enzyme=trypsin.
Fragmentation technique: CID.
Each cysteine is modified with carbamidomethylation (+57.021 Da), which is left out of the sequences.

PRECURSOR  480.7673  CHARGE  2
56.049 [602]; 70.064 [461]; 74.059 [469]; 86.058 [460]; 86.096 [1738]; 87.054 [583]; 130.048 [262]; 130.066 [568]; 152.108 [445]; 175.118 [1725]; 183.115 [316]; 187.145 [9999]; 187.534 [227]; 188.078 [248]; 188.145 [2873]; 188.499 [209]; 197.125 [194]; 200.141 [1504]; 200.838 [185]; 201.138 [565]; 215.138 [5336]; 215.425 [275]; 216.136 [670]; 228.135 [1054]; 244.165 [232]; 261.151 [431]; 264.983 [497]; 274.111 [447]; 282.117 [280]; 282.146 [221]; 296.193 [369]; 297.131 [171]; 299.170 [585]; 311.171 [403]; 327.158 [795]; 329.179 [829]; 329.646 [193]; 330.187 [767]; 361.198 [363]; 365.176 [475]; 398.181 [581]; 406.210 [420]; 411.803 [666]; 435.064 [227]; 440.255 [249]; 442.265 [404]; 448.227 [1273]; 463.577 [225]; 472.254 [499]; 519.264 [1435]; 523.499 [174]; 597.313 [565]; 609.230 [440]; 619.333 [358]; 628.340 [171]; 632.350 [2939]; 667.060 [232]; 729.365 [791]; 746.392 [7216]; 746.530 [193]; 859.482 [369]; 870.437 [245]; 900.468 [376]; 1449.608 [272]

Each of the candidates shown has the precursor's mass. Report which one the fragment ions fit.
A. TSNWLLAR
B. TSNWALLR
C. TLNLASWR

Best fit: C

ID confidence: 99%
Annotated peaks: 187.145 (a2), 746.392 (y6), 215.138 (b2), 632.350 (y5), 86.096 (L/I immonium), 175.118 (y1), 519.264 (y4), 448.227 (y3), 228.135 (LN internal), 329.179 (b3), 729.365 (y6-NH3), 299.170 (NLA internal), 87.054 (N immonium), 472.254 (prec-NH3++), 74.059 (a1), 442.265 (b4), 311.171 (b3-H2O), 859.482 (y7), 361.198 (y2), 197.125 (b2-H2O)